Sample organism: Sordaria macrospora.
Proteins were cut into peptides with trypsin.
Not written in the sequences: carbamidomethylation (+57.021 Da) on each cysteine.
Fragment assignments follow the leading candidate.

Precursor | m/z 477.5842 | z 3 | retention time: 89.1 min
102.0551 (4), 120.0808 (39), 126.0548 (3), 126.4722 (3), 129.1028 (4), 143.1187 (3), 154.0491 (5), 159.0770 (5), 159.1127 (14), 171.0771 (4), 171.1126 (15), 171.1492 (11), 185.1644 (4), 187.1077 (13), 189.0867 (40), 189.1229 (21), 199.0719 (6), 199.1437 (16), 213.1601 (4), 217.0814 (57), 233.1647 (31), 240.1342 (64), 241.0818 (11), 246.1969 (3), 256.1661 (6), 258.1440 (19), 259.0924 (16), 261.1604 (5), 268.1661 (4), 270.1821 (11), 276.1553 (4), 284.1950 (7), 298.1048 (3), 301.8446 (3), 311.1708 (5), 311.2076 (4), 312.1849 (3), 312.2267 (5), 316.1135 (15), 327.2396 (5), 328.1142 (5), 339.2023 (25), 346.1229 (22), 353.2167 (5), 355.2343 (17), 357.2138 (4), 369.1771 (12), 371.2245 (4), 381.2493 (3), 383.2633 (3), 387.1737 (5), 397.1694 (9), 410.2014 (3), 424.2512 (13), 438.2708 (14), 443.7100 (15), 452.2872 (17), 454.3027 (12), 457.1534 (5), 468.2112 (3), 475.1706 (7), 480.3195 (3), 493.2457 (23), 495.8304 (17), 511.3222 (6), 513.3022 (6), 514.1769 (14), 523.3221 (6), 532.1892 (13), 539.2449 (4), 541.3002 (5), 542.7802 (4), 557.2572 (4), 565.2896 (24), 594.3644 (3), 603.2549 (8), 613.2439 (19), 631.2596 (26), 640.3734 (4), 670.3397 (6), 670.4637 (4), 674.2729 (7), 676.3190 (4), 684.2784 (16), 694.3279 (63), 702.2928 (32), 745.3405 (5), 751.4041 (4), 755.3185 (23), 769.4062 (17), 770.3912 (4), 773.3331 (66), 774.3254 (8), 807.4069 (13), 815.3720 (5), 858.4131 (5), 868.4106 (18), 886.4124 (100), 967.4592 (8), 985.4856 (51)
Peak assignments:
y2	189.1229
y3	276.1553
b2	217.0814
b3	346.1229
b4	475.1706
b5	532.1892
b6	631.2596
b7	702.2928
b8	773.3331
b9	886.4124
b10	985.4856
y2-H2O	171.1126
y3-H2O	258.1440
b2-H2O	199.0719
b3-H2O	328.1142
b4-H2O	457.1534
b5-H2O	514.1769
b6-H2O	613.2439
b7-H2O	684.2784
b8-H2O	755.3185
b9-H2O	868.4106
b10-H2O	967.4592
a2	189.0867
a8	745.3405
internal-AS	159.0770
internal-SV-CO	159.1127
internal-VV-CO	171.1492
internal-LV-CO	185.1644
internal-SV	187.1077
internal-VV	199.1437
internal-LV	213.1601
internal-EE-H2O	241.0818
internal-AAL	256.1661
internal-EE	259.0924
internal-VVA	270.1821
internal-ALV	284.1950
internal-EEG-H2O	298.1048
internal-LVV	312.2267
internal-EEG	316.1135
internal-VAAL	355.2343
internal-VVAS	357.2138
internal-ALVV	383.2633
immonium E	102.0551
Hits: {"SEEEGVAALVVASVA": "99%"}
PTMs: none; Elemental formula: C61H103N15O24; Error: +0.5 ppm; Observed mass: 1429.731 Da; Stretches of unproven order: S1-E2, V11-A12, V14-A15